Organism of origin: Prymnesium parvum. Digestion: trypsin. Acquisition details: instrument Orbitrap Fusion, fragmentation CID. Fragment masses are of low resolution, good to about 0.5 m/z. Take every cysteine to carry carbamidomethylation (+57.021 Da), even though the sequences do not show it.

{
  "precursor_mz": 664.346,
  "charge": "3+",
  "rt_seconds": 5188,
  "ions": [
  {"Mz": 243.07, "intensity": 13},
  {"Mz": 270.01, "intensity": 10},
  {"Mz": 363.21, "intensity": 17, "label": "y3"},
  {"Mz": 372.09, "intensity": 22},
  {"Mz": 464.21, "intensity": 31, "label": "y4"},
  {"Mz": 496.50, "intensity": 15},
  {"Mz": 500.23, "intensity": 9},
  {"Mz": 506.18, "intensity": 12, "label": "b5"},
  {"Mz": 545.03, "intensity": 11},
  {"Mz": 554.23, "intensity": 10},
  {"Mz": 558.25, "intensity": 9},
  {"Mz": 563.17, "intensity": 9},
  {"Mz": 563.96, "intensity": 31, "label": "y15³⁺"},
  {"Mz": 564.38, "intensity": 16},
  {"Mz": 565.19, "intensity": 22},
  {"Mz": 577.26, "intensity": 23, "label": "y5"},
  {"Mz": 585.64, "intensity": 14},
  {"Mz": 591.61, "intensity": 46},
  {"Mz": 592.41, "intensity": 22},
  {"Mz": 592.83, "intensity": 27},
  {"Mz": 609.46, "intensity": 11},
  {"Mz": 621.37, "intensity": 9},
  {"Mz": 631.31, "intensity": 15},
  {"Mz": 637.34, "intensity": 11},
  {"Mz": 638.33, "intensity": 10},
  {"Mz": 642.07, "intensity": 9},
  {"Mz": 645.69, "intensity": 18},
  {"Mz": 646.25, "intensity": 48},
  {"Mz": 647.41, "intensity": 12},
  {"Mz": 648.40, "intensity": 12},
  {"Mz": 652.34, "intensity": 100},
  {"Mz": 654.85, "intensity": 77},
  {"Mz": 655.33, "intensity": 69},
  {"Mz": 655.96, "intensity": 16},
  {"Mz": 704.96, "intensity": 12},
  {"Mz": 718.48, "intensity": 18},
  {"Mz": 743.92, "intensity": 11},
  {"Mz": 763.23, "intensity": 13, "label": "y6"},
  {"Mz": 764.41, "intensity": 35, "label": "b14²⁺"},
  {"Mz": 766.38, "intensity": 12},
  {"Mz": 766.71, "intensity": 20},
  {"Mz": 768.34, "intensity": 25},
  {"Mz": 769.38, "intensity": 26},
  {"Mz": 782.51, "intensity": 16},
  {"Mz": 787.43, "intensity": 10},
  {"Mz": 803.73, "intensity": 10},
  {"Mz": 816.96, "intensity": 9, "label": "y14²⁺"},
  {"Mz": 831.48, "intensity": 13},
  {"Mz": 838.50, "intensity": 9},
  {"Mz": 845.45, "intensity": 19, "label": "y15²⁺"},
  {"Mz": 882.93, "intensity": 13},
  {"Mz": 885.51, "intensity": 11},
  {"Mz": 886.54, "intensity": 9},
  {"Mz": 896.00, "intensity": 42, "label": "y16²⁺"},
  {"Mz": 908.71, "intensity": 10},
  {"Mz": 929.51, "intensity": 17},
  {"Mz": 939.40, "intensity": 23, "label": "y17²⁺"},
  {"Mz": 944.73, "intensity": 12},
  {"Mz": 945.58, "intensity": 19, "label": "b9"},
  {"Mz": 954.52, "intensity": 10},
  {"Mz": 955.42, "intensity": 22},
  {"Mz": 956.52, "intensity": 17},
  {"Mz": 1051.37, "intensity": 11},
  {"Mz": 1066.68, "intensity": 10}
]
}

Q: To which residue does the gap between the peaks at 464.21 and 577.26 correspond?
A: For a gap of 113.05, the match is leucine or isoleucine (L/I), with residue mass 113.08.

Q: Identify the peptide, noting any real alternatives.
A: ISTGFVRPSPDAWLTTSR (prob. 0.99)

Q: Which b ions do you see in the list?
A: b5, b9 and b14.